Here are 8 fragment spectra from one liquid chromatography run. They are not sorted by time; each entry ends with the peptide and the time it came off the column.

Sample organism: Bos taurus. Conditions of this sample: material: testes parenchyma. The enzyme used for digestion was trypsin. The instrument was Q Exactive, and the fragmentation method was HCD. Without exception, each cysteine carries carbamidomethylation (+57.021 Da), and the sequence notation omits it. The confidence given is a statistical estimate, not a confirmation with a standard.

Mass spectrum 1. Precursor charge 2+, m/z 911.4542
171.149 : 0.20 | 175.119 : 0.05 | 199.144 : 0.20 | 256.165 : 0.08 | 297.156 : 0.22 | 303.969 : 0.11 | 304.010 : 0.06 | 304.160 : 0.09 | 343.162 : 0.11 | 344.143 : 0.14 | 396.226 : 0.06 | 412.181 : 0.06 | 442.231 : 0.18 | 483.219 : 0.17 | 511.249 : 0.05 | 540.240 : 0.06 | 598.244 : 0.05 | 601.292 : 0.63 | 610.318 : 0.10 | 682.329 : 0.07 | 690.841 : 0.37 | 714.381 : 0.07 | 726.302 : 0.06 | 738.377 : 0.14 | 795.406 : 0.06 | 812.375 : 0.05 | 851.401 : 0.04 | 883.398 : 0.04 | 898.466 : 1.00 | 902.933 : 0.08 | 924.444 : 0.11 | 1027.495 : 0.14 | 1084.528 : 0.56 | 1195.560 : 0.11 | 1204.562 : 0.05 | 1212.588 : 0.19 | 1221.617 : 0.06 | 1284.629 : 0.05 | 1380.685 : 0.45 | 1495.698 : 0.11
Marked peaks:
175.119 → y1
304.160 → y2
601.292 → y5
714.381 → y6
898.466 → y8
1027.495 → y9
1084.528 → y10
1212.588 → y11
1380.685 → y13
690.841 → y13^2
1495.698 → y14
812.375 → y16^2
199.144 → b2
256.165 → b3
442.231 → b5
610.318 → b7
738.377 → b8
795.406 → b9
924.444 → b10
1221.617 → b13
1195.560 → y11-NH3
682.329 → y13-NH3^2
171.149 → a2
902.933 → precursor-NH3^2
297.156 → internal PAQ
343.162 → internal VGAD
412.181 → internal DPAQ
483.219 → internal PAQGE
Proposed peptide: VVGADPAQGEPSLPAEER, probability 99%
Elution time: 48.8 minutes

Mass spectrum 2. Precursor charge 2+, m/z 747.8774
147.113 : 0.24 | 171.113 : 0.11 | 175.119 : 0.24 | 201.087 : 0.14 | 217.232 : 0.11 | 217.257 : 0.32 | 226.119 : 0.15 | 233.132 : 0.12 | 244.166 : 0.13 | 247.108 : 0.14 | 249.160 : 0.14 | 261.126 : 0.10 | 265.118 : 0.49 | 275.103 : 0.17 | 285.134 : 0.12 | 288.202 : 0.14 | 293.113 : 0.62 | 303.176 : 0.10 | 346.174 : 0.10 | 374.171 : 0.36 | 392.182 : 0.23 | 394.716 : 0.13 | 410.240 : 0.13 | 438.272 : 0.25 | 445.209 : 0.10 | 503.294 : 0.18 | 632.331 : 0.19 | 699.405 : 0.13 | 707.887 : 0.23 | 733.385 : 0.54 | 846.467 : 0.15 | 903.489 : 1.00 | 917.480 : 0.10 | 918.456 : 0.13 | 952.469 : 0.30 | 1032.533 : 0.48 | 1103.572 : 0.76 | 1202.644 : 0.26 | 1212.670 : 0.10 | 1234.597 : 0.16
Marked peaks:
175.119 → y1
303.176 → y2
503.294 → y4
632.331 → y5
733.385 → y6
846.467 → y7
903.489 → y8
1032.533 → y9
1103.572 → y10
1202.644 → y11
293.113 → b2
392.182 → b3
275.103 → b2-H2O
374.171 → b3-H2O
445.209 → b4-H2O
265.118 → a2
171.113 → internal VA
201.087 → internal AE
Proposed peptide: EYVAEGLTESIQR, probability 99%
Elution time: 59.3 minutes

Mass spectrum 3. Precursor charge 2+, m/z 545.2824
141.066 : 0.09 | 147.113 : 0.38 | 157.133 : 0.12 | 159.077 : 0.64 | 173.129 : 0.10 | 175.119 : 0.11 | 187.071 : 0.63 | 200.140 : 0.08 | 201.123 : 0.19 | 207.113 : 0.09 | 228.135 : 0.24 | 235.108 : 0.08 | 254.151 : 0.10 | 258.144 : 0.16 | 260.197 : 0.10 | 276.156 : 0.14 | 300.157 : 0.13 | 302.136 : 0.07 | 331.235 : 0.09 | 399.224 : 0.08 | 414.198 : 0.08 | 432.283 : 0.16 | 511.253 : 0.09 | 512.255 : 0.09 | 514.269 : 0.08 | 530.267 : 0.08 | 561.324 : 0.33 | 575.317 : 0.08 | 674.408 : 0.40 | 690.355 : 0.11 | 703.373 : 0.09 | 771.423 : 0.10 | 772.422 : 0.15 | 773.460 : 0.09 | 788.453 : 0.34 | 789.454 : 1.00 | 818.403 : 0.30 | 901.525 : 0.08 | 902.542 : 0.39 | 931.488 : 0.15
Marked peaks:
147.113 → y1
276.156 → y2
575.317 → y4
703.373 → y5
818.403 → y6
931.488 → y7
159.077 → b2
258.144 → y2-H2O
141.066 → b2-H2O
254.151 → b3-H2O
Proposed peptide: GTLDQWIEK, probability 99%
Likely also present: DALNIETAIK [z=2] - b2 187.071, y2 260.197, b3 300.157, y3 331.235, b4 414.198, y4 432.283, y5 561.324, y6 674.408, y7 788.453
Elution time: 63.3 minutes

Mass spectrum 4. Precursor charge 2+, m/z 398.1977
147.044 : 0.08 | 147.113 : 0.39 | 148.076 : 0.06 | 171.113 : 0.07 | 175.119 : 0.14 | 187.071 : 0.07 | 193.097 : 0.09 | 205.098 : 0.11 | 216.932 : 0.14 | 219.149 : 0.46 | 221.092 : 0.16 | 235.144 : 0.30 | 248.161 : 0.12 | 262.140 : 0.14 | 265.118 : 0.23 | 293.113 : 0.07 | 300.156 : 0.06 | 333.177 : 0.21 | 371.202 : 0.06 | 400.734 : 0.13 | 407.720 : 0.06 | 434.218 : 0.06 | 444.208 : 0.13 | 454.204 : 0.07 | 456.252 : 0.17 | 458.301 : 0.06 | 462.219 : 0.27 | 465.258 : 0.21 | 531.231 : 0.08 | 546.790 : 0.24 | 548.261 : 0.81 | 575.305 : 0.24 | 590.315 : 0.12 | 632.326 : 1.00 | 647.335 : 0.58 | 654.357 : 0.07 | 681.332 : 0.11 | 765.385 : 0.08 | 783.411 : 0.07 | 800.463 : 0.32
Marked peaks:
147.113 → y1
262.140 → y2
333.177 → y3
462.219 → y4
575.305 → y5
632.326 → y6
221.092 → b2
444.208 → y4-H2O
193.097 → a2
300.156 → internal GIE
Proposed peptide: YGIEADK, probability 99%
Elution time: 24.4 minutes

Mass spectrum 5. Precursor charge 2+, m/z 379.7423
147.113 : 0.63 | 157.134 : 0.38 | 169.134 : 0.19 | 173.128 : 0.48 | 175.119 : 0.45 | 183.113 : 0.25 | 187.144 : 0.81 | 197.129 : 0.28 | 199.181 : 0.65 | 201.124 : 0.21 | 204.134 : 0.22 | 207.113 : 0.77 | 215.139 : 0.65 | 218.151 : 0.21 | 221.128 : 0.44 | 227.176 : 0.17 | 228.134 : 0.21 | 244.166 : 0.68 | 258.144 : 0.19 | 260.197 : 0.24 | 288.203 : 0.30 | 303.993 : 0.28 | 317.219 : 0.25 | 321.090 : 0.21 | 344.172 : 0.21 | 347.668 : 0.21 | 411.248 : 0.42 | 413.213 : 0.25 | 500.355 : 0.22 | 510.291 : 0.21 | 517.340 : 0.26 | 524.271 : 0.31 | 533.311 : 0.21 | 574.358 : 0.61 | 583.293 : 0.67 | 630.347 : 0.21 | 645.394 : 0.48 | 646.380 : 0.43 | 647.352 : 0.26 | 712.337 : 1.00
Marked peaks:
147.113 → y1
204.134 → y2
317.219 → y3
517.340 → y5
574.358 → y6
645.394 → y7
201.124 → y4-NH3^2
157.134 → a2
228.134 → internal AGV
258.144 → internal GVT
Proposed peptide: LAGVTLGK, probability 95% / LAKEVAK, probability 5%
Elution time: 39.9 minutes

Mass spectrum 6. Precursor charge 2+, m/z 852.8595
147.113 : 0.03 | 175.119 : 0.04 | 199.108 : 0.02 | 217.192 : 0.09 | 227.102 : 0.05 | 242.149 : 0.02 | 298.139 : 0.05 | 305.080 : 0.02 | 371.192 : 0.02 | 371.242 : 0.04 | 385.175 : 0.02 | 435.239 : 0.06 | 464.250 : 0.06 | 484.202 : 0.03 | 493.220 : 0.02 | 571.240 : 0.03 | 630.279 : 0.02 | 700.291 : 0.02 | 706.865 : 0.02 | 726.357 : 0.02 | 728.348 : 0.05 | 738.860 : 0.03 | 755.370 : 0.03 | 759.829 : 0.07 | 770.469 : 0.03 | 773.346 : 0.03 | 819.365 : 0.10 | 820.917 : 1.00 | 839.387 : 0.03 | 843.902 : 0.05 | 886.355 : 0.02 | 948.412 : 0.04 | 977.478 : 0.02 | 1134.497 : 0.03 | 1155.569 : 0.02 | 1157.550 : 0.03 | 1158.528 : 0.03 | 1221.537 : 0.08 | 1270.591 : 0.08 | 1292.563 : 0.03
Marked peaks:
175.119 → y1
819.365 → y7
948.412 → y8
1134.497 → y9
1221.537 → y10
1292.563 → y11
759.829 → y13^2
484.202 → b5
571.240 → b6
886.355 → b8
755.370 → y7-CH4SO
Proposed peptide: ADPEASWEPM[Oxidation]EAEAR, probability 99%
Elution time: 46.8 minutes

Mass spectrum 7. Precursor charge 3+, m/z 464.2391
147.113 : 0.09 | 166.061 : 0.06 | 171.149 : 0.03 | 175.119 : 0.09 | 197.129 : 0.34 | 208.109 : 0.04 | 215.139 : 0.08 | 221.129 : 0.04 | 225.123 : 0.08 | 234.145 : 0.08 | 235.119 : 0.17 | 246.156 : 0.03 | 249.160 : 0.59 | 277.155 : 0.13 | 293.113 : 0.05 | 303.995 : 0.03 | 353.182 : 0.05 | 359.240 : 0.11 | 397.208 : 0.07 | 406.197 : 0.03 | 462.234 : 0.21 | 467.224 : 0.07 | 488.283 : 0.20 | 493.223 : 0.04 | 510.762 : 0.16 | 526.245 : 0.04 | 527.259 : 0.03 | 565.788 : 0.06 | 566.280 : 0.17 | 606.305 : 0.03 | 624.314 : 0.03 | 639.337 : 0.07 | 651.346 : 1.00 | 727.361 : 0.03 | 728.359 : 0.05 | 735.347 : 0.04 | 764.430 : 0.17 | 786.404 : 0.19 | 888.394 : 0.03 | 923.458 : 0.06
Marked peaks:
147.113 → y1
234.145 → y2
397.208 → y3
639.337 → y5
786.404 → y6
923.458 → y7
462.234 → y7^2
510.762 → y8^2
565.788 → y9-H2O^2
566.280 → y9-NH3^2
225.123 → b2-H2O
353.182 → b3-H2O
735.347 → b6-NH3
215.139 → a2
406.197 → internal LEY
527.259 → internal HFLE
624.314 → internal PHFLE
Proposed peptide: EIQPHFLEYSK, probability 99%
Likely also present: YLYEIAR [z=2] - y1 175.119, y2 246.156, b2 277.155, y3 359.240, y4 488.283, y5 651.346, y6 764.430
Elution time: 55.7 minutes

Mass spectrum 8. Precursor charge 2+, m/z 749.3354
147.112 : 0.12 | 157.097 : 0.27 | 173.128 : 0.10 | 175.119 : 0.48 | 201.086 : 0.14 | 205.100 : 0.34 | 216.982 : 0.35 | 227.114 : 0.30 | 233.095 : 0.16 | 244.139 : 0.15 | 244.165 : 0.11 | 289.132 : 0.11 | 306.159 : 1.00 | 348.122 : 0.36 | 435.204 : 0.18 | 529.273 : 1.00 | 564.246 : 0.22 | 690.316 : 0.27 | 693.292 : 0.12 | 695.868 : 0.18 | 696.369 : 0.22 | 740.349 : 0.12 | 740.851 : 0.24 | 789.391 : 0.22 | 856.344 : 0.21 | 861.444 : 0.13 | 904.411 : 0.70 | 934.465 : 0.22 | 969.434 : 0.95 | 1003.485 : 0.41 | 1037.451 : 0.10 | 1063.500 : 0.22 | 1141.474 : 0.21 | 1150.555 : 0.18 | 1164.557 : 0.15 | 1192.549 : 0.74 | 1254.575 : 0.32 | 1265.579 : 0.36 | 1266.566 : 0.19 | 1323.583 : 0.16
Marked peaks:
175.119 → y1
690.316 → y6
789.391 → y7
904.411 → y8
1003.485 → y9
1150.555 → y10
1265.579 → y11
233.095 → b2
348.122 → b3
205.100 → a2
Proposed peptide: TMDFVDVNESNAR, probability 99%
Elution time: 56.0 minutes